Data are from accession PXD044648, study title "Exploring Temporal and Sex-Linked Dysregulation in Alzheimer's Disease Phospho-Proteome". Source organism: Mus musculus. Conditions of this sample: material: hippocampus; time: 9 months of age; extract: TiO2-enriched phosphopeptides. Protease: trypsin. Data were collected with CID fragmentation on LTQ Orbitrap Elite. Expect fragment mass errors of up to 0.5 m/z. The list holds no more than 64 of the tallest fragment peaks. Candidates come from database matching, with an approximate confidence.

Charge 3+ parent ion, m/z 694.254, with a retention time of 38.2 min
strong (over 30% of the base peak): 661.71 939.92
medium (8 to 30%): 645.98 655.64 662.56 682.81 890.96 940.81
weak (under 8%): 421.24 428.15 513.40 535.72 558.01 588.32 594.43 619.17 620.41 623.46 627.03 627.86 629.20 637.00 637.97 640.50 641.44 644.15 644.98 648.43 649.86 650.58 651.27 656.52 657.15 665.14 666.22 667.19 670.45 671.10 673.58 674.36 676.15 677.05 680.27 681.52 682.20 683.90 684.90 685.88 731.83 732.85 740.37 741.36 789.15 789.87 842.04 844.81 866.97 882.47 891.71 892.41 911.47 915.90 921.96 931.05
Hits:
1. AMGDEDS(ph)GDS(ph)DTSPKPSPK (prob. 35%)
2. AMGDEDS(ph)GDSDTS(ph)PKPSPK (prob. 30%)
3. AMGDEDS(ph)GDSDTSPKPS(ph)PK (prob. 20%)
4. another sequence or form (prob. 15%)
From protein: Disks large-associated protein 1 (Dlgap1, Q9D415) | Taxon: Mus musculus | Measured neutral mass: 2079.740 Da
Annotated peaks for the leading candidate: 939.92 -> y17^2 | 619.17 -> b6 | 682.81 -> y13-H3PO4^2 | 890.96 -> y17-H3PO4^2 | 661.71 -> precursor-H3PO4^3